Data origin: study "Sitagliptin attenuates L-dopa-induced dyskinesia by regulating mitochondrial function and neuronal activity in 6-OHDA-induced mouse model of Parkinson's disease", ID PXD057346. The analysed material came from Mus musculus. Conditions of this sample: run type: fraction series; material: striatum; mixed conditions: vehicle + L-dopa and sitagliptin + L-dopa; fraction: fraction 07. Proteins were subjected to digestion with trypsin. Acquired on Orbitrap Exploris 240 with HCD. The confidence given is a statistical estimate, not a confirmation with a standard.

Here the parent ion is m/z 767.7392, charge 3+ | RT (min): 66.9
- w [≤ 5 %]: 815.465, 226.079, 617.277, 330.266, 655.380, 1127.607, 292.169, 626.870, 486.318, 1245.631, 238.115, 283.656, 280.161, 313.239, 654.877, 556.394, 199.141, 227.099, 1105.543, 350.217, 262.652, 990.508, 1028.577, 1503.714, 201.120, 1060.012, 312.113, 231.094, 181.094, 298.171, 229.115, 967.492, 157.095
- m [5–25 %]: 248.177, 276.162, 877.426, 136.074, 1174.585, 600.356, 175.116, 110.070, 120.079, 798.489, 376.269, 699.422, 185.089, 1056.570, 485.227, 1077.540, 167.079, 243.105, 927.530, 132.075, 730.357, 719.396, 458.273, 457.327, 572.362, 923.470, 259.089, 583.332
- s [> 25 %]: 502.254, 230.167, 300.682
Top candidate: NQK[TMT6plex]VVEEAPSIFLDPETR
Confidence in the match: high, 99%
Also possible: none
Mods: a TMT 6/10/11-plex tag on K3
Molecular formula: C99[13C]4H166N25[15N]O33
Calculated monoisotopic mass: 2300.2215 Da
Precursor mass error: -11.2 ppm
Explained intensity: 76%
Bonds covered: 15 of 17
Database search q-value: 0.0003
Source protein: Propionyl-CoA carboxylase alpha chain, mitochondrial (Pcca, Q91ZA3)
Location: 292-309
Annotation: immonium F = 120.079, internal PS-CO = 157.095, internal PS-H2O = 167.079, y1 = 175.116, internal PS = 185.089, internal VV = 199.141, internal SI = 201.120, b2-NH3 = 226.079, internal PE = 227.099, internal VE = 229.115, cleaved tag = 230.167, internal ET = 231.094, b2 = 243.105, internal EE = 259.089, y2 = 276.162, internal PSI-H2O = 280.161, b3-NH3(2+) = 292.169, internal PSI = 298.171, b3(2+) = 300.682, b4(2+) = 350.217, internal K[TMT6plex]V = 457.327, y4-NH3 = 485.227, internal QK[TMT6plex] = 486.318, y4 = 502.254, internal K[TMT6plex]VV = 556.394, a3 = 572.362, b3-NH3 = 583.332, b3 = 600.356, y5 = 617.277, b4 = 699.422, y6 = 730.357, b5 = 798.489, y7 = 877.426, b6 = 927.530, y8 = 990.508, a7 = 1028.577, b7 = 1056.570, y9 = 1077.540, b8 = 1127.607, y10 = 1174.585, y11 = 1245.631, y13 = 1503.714